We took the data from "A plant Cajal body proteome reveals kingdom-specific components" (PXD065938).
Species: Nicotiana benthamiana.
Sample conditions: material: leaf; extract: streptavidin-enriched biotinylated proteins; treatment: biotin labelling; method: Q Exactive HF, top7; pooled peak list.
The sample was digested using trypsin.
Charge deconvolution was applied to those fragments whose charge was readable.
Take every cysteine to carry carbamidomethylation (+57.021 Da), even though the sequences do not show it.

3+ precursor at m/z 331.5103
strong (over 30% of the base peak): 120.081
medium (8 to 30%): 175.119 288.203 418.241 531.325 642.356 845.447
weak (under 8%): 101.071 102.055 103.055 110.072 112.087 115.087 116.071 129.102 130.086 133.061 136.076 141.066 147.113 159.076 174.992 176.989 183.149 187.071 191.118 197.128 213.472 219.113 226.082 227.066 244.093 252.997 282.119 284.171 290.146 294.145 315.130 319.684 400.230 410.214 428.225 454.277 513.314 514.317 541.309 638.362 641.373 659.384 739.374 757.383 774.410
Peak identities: 175.119 = y1 | 290.146 = y2 | 418.241 = y3 | 531.325 = y4 | 659.384 = y5 | 774.410 = y6 | 845.447 = y7 | 219.113 = b2 | 400.230 = y3-H2O | 513.314 = y4-H2O | 641.373 = y5-H2O | 642.356 = y5-NH3 | 757.383 = y6-NH3 | 191.118 = a2 | 159.076 = int AD-CO | 187.071 = int AD | 244.093 = int DQ | 315.130 = int ADQ | 101.071 = imm Q | 112.087 = imm R-NH3 | 120.081 = imm F
Putative peptide: FADQLKDR - 0.99
Modified residues: none
Calculated mass: 991.5087 Da
Share of listed intensity explained: 73%
Backbone bonds with an ion: 7 of 7
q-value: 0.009
Measured neutral mass: 991.509 Da
Order taken from the database: none